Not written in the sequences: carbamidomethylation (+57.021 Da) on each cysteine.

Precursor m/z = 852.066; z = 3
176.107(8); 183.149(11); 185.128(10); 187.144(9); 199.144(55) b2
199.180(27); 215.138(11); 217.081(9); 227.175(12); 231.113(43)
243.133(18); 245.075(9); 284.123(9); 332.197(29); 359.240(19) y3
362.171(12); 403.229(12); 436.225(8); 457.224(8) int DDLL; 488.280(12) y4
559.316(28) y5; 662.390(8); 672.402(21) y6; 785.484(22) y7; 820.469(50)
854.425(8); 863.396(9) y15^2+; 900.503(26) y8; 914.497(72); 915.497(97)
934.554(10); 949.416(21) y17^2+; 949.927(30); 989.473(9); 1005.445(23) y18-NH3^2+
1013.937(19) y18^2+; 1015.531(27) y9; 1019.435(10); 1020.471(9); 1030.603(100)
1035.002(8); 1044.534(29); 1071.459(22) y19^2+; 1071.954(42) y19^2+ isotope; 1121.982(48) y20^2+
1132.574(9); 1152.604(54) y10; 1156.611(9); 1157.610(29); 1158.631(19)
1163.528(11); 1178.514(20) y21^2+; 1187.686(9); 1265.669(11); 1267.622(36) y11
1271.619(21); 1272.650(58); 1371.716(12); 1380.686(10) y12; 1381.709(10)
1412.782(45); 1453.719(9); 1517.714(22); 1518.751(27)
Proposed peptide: VVITDEGDDDDLDHDDLLAEAIR
Estimated confidence: 99%
Other possibilities: none
Mods: none | Chemical formula: C106H168N28O45 | Theoretical neutral mass: 2553.1718 Da | Cleavages seen: 16 of 22 | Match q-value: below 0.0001 | Protein's organism: Mytilus edulis | Neutral mass: 2553.176 Da | Order taken from the database: G7-D8, A21-R23

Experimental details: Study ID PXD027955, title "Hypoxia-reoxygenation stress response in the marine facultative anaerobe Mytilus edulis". Sample origin: Mytilus edulis. Sample conditions: material: digestive gland mitochondria; extract: phosphoprotein enrichment; treatment: hypoxia-reoxygenation (10 min anoxia, 15 min reoxygenation). Proteins were subjected to digestion with trypsin. The mass spectrometer used for acquisition was Q Exactive.